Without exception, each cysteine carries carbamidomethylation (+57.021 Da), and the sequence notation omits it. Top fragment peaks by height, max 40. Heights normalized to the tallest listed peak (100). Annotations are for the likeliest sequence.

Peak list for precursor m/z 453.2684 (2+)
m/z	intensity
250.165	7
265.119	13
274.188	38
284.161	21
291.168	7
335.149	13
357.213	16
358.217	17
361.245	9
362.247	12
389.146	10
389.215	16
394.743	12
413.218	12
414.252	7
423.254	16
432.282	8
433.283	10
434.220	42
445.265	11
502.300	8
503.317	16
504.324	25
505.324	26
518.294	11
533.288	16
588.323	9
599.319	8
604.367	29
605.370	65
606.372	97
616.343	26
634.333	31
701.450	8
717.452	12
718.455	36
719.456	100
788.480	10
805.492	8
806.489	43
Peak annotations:
y_3 +ITK	361.245
y_4 +A	432.282
y_5 +A	503.317
y_6 +T	604.367
y_7 +L	717.452
b_3-H2O	284.161
Candidate: TSLTAAITK, probability 0.90
Mods: none | Calculated monoisotopic mass: 904.5229 Da | Precursor error: -0.8 ppm | Matched intensity: 11% | Cleavages seen: 5 of 8 | Order not shown by the fragments: T1-S2, I7-K9

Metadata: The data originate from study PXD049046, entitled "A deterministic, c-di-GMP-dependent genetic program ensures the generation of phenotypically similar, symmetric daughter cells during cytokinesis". Species: Myxococcus xanthus. Sample details: material: cells; treatment: biotin 100 µM and cephalexin 35 µg/ml; time: 4 h; medium: 1% CTT liquid medium; extract: streptavidin enrichment of biotinylated proteins, on-bead tryptic digest. The proteins had been digested by trypsin. Instrument: Orbitrap Exploris 480, HCD.